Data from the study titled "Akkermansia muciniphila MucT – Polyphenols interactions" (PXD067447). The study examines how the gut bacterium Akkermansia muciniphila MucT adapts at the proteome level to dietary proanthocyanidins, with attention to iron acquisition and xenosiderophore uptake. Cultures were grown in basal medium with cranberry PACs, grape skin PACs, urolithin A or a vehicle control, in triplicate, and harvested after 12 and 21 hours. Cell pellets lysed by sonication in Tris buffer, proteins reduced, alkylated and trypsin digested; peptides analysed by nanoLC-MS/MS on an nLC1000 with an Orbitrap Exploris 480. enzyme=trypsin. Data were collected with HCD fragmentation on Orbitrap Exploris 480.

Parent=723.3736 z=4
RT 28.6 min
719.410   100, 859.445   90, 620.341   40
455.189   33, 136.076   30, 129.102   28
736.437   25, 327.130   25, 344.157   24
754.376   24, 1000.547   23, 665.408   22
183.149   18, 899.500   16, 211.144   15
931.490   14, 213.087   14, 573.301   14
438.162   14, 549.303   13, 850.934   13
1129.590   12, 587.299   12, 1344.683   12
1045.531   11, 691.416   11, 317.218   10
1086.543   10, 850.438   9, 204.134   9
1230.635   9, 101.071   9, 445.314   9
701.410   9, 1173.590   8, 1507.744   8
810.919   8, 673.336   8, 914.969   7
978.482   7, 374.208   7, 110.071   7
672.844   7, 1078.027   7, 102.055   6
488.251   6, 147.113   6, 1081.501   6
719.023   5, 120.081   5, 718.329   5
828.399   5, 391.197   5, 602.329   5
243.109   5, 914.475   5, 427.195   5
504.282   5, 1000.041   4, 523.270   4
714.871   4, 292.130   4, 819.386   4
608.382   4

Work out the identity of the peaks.
y1 (147.113), y2 (204.134), y3 (317.218), y4 (445.314), y5 (608.382), y7 (736.437), y8 (899.500), y9 (1000.547), y10 (1129.590), y11 (1230.635), y12 (1344.683), y12++ (672.844), y13 (1507.744), y13++ (754.376), y14++ (810.919), y15++ (859.445), y15+++ (573.301), y19++ (1086.543), b5 (549.303), b6 (620.341), b7 (719.410), b9 (931.490), b10 (1045.531), b10++ (523.270), b11 (1173.590), b11++ (587.299), b19++ (1078.027), y1-H2O (129.102), y15-H2O++ (850.438), y15-NH3++ (850.934), y16-NH3++ (914.969), b6-H2O (602.329), a7 (691.416), int(PL-CO) (183.149), int(PL) (211.144), int(PD) (213.087), int(NQ) (243.109), int(GYA) (292.130), int(PDN) (327.130), int(PLY) (374.208), int(LYN) (391.197), int(PDNQ) (455.189), int(PLYN) (488.251), imm Q (101.071), imm E (102.055), imm Y (136.076)

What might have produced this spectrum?
- KSIGYAVPDNQPLYNTETYAGYKLGK 99%

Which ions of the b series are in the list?
b5, b6, b7, b9, b10, b11 and b19.

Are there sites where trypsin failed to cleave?
The count is 2, after K1 and K23.

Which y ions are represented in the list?
y1, y2, y3, y4, y5, y7, y8, y9, y10, y11, y12, y13, y14, y15 and y19.